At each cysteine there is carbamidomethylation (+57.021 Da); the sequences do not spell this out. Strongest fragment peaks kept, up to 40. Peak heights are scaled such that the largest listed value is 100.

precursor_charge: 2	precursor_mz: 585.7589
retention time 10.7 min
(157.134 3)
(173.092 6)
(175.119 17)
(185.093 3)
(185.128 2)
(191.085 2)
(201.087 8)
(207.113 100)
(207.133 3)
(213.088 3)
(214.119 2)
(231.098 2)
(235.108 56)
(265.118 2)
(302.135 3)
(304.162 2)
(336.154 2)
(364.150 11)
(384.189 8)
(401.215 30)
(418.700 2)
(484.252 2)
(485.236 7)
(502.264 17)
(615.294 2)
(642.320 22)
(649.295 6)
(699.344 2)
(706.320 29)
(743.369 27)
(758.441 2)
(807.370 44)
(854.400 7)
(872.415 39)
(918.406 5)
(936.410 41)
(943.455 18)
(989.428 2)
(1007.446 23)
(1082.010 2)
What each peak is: y1+ 175.12, y2+ 304.16, y3+ 401.22, y4+ 502.26, y5+ 649.30, y6+ 706.32, y7+ 807.37, y8+ 936.41, y9+ 1007.45, b2+ 235.11, b3+ 364.15, y3-NH3+ 384.19, y4-H2O+ 484.25, y4-NH3+ 485.24, y6-CH4SO+ 642.32, y7-CH4SO+ 743.37, y8-CH4SO+ 872.42, y8-H2O+ 918.41, y9-CH4SO+ 943.46, y9-H2O+ 989.43, a2+ 207.11, a3+ 336.15, AE-CO internal 173.09, AE internal 201.09, ET-H2O internal 213.09, ET internal 231.10, AET internal 302.14
Best hit: YAETGM[Oxidation]TPER [very high, 99%]
Chemical formula: C48H75N13O19S
Precursor mass error: +0.8 ppm
Intensity explained: 94%
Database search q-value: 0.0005
Measured neutral mass: 1169.503 Da

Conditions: The proteins had been digested by trypsin. Fragmentation by HCD; spectra measured on Q Exactive.